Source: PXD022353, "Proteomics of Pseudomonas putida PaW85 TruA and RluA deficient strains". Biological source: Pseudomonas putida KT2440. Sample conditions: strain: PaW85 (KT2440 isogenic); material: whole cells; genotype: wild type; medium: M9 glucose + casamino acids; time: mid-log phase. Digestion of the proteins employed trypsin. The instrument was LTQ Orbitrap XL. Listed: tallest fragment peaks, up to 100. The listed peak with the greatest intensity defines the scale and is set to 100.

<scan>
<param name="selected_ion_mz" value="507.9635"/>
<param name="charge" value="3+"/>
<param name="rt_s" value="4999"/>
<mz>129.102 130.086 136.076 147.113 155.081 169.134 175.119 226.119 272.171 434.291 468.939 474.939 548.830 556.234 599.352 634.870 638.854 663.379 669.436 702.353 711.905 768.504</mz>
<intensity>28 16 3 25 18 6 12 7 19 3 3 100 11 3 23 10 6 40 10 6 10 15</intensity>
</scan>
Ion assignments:
474.939 → y15³⁺
663.379 → y14²⁺
129.102 → y1-H2O
147.113 → y1
599.352 → y12²⁺
155.081 → int(PG)
130.086 → y1-NH3
768.504 → y7
548.830 → y11²⁺
711.905 → y15²⁺
634.870 → y13²⁺
669.436 → y6
226.119 → int(PGA)
638.854 → b14²⁺
169.134 → a2
434.291 → y8²⁺
Match: VPGATGGDVVVRPAVK
Confidence in the match: 99%
Close rivals: none
Calculated mass: 1520.8675 Da
Bond coverage: 10 of 15
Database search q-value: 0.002
Protein match: Large ribosomal subunit protein uL3 (rplC, Q88QN5)
Protein positions: 193-208
Protein's organism: Pseudomonas putida
Measured neutral mass: 1520.869 Da